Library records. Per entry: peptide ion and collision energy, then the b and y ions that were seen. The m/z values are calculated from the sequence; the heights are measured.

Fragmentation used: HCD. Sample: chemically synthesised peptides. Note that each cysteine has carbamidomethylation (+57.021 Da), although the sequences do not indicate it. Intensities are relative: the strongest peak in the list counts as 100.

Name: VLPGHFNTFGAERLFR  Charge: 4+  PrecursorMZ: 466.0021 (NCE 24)
213.160 8 b2
367.234 1 b4
424.741 2 y7 2+
498.275 1 y8 2+
498.925 14 y12 3+
517.932 5 y13 3+
548.799 1 y9 2+
550.283 100 y14 3+
587.978 3 y15 3+
605.820 4 y10 2+
679.354 8 y11 2+
747.884 2 y12 2+
776.394 2 y13 2+

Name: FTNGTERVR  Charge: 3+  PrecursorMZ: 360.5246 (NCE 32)
175.119 49 y1
215.648 12 y3 2+
249.123 3 b2
274.187 12 y2
280.169 2 y4 2+
330.693 3 y5 2+
359.204 20 y6 2+
416.225 76 y7 2+
430.288 2 y3
466.749 100 y8 2+
559.331 2 y4
717.400 8 y6

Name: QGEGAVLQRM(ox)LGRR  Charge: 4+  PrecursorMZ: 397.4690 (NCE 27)
130.085 1 y3 3+
175.119 7 y1
186.087 1 b2
194.624 1 y3 2+
268.826 1 y6 3+
311.512 4 y7 3+
315.130 1 b3
349.206 27 y8 3+
382.229 48 y9 3+
388.242 2 y3
402.735 2 y6 2+
405.908 27 y10 3+
424.915 100 y11 3+
466.764 6 y7 2+
467.930 19 y12 3+
471.586 2 b13 3+
486.937 21 y13 3+
501.326 1 y4
523.306 10 y8 2+
572.840 6 y9 2+
608.359 2 y10 2+
636.870 4 y11 2+

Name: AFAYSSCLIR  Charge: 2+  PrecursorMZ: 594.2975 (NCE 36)
175.119 26 y1
219.113 100 b2
288.203 7 y2
290.150 26 b3
324.679 1 y5 2+
368.195 1 y6 2+
401.287 5 y3
449.726 1 y7 2+
453.213 1 b4
561.318 9 y4
648.350 31 y5
735.382 96 y6
898.445 74 y7
969.482 95 y8
1116.551 2 y9

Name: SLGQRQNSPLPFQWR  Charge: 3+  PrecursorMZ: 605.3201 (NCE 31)
175.119 4 y1
201.123 9 b2
245.132 2 y3 2+
258.145 1 b3
361.198 3 y2
367.193 26 y5 2+
392.707 2 b7 2+
436.223 8 b8 2+
472.261 1 y7 2+
484.749 7 b9 2+
489.257 7 y3
541.291 2 b10 2+
542.305 2 b5
636.325 10 y4
670.363 2 b6
714.878 2 y11 2+
733.378 100 y5
778.908 1 y12 2+
784.406 6 b7
807.418 38 y13 2+
846.462 6 y6
871.438 16 b8
943.515 22 y7
968.491 1 b9
1030.547 2 y8
1081.575 11 b10

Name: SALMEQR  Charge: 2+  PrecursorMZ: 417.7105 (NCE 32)
159.076 34 b2
175.119 12 y1
272.160 11 b3
282.134 2 y4 2+
303.178 37 y2
338.676 3 y5 2+
432.220 47 y3
563.261 100 y4
676.345 68 y5
747.382 4 y6

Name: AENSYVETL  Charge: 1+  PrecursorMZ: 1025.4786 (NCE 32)
201.087 72 b2
233.150 39 y2
315.130 83 b3
402.162 100 b4
565.225 69 b5
664.294 32 b6

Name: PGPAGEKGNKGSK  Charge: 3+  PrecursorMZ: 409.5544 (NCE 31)
147.113 10 y1
155.081 33 b2
234.145 6 y2
252.134 4 b3
291.166 14 y3
295.666 4 y6 2+
323.171 4 b4
359.714 11 y7 2+
380.193 4 b5
452.746 23 y9 2+
468.749 5 b10 2+
488.265 24 y10 2+
509.235 5 b6
536.791 60 y11 2+
565.302 100 y12 2+
590.326 25 y6
718.421 9 y7
904.485 9 y9
975.522 9 y10

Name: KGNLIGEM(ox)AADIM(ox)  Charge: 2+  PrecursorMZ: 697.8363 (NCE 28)
166.053 100 y1
186.124 2 b2
279.137 39 y2
300.167 3 b3
394.164 10 y3
413.251 7 b4
430.221 6 b8 2+
465.201 3 y4
465.739 6 b9 2+
501.258 2 b10 2+
526.335 30 b5
558.771 9 b11 2+
712.399 9 b7
859.434 7 b8
930.471 8 b9
982.422 2 y9
1001.508 19 b10
1116.535 56 b11
1229.620 21 b12